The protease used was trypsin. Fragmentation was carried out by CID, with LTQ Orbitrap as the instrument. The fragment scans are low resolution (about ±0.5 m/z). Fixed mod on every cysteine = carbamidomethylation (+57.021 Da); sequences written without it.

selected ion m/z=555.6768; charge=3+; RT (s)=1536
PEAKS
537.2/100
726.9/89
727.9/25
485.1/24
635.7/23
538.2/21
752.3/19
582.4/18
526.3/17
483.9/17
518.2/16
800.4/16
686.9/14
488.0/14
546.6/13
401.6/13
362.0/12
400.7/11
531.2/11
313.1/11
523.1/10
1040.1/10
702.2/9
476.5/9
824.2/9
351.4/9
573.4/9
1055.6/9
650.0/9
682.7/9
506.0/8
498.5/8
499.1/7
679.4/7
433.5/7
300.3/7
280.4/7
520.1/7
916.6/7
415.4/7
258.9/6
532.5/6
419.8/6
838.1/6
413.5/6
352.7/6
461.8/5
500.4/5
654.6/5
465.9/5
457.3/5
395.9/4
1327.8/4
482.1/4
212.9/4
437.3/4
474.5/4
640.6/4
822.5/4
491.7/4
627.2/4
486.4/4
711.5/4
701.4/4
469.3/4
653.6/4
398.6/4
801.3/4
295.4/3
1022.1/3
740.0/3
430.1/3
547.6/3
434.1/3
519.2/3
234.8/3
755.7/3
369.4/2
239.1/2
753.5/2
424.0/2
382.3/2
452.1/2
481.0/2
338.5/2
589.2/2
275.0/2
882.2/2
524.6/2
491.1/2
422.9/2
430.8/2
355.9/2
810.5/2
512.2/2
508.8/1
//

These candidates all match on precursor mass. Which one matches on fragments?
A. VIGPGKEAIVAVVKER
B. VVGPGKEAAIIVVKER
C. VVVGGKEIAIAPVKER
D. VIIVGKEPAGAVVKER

(A)
Compare the matched b and y ions: 13 for A, 6 for B, 5 for C and 10 for D.

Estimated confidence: 99%
Fragment annotation:
  351.4 y(6)++
  400.7 y(7)++
  457.3 y(8)++
  483.9 y(9)-H2O++
  485.1 y(14)+++
  518.2 b(11)++
  531.2 y(4)+
  650.0 y(12)++
  701.4 y(6)+
  726.9 y(14)++
  752.3 b(8)+
  800.4 y(7)+
  801.3 y(7)+ isotope